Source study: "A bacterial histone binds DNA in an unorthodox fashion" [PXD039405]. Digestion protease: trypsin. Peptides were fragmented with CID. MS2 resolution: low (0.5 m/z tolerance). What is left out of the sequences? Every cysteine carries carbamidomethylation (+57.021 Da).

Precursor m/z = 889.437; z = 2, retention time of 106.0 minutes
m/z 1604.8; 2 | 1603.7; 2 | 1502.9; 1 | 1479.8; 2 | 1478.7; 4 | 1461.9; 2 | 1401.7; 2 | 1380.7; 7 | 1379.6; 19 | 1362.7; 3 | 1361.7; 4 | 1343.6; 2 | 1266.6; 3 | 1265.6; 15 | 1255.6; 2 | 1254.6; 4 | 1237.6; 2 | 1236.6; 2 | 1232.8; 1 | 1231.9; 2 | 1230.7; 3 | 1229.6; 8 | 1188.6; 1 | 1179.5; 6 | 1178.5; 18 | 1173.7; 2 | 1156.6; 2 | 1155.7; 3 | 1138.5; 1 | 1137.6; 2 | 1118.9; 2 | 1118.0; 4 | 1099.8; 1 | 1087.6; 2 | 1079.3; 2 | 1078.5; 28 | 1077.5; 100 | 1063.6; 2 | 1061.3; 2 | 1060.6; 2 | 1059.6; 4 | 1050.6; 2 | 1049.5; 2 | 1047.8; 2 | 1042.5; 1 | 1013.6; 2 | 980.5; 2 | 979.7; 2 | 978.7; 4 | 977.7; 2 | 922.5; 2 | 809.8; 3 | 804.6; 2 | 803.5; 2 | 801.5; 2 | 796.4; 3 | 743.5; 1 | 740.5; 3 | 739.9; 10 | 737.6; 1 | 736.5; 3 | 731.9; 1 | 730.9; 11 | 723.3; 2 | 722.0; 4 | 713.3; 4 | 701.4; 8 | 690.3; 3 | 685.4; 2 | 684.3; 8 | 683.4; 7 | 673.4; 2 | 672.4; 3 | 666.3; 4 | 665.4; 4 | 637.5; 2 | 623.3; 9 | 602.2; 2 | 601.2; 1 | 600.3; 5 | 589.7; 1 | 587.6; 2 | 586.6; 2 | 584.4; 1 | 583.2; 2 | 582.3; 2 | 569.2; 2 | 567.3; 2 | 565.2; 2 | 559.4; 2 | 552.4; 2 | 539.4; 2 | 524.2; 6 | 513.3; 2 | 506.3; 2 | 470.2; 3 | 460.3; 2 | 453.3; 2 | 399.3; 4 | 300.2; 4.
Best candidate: DAIVNSTPEDIVM(ox)TTR (confidence 99%)
Mods: oxidation on M13
Elemental formula: C73H124N20O29S
Matched intensity: 69%
Bond coverage: 10 of 15
From protein: 2-nitropropane dioxygenase (Bd2156, Q6ML62)
Protein positions: 215-230
Order taken from the database: D1-A2, P8-D10, M13-T15
Identified fragments: 300.2 = b3+, 399.3 = b4+, 513.3 = b5+, 524.2 = y4+, 539.4 = y9++, 600.3 = b6+, 601.2 = b6+ iso1, 623.3 = y5+, 683.4 = b7-H2O+, 684.3 = b7-NH3+, 685.4 = b7-NH3+ iso1, 690.3 = y12++, 701.4 = b7+, 730.9 = y13-H2O++, 736.5 = y6+, 737.6 = y6+ iso1, 739.9 = y13++, 796.4 = y14++, 1059.6 = y9-H2O+, 1077.5 = y9+, 1078.5 = y9+ iso1, 1155.7 = b11+, 1156.6 = b11+ iso1, 1178.5 = y10+, 1179.5 = y10+ iso1, 1254.6 = b12+, 1255.6 = b12+ iso1, 1265.6 = y11+, 1266.6 = y11+ iso1, 1361.7 = y12-H2O+, 1379.6 = y12+, 1380.7 = y12+ iso1, 1478.7 = y13+, 1479.8 = y13+ iso1, 1603.7 = b15+, 1604.8 = b15+ iso1